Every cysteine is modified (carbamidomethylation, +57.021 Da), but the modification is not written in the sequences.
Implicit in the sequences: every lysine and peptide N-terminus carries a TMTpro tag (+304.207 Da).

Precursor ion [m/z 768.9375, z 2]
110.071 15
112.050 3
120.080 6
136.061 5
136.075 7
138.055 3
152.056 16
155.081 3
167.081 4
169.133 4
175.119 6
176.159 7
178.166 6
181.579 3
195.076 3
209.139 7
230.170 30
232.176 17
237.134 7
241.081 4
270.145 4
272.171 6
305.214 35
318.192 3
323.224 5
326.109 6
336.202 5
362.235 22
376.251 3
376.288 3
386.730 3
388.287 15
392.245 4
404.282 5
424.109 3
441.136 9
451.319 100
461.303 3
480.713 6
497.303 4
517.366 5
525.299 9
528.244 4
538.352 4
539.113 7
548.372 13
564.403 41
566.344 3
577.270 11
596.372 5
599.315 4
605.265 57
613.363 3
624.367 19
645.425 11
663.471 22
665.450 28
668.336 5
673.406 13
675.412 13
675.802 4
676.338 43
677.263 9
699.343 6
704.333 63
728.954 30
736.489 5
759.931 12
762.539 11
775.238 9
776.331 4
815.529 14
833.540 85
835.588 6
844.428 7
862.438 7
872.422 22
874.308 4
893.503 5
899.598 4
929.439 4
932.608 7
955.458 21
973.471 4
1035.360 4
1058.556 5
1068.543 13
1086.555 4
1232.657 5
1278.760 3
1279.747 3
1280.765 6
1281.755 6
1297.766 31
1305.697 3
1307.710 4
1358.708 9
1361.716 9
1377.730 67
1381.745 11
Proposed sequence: GY[+79.9663]VPATIK
Estimated probability: 99%
Other contenders: n/a
Modifications: phosphorylation on Y2; Calculated monoisotopic mass: 1535.8610 Da; Share of listed intensity explained: 49%; From protein: Single transducer and activator of transcription 6B (F8RL26); Location: 159-166; Organism: Mus musculus; Residues whose order the peaks leave open: none
Peak assignments:
136.075  imm(Y)
270.145  internal PAT
305.214  whole tag
362.235  b1
451.319  y1
564.403  y2
577.270  a2
605.265  b2
665.450  y3
676.338  a3
704.333  b3
736.489  y4
759.931  prec-H2O^2+
815.529  y5-H2O
833.540  y5
844.428  a5
872.422  b5
932.608  y6
955.458  b6-H2O
973.471  b6
1058.556  a7
1068.543  b7-H2O
1086.555  b7

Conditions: The sample was sourced from Mus musculus. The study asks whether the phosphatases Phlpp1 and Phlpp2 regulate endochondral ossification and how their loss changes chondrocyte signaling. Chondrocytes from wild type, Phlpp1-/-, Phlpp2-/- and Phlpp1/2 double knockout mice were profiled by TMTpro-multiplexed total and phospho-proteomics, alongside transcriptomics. Digestion was done with trypsin. For these measurements the instrument was Orbitrap Fusion Lumos.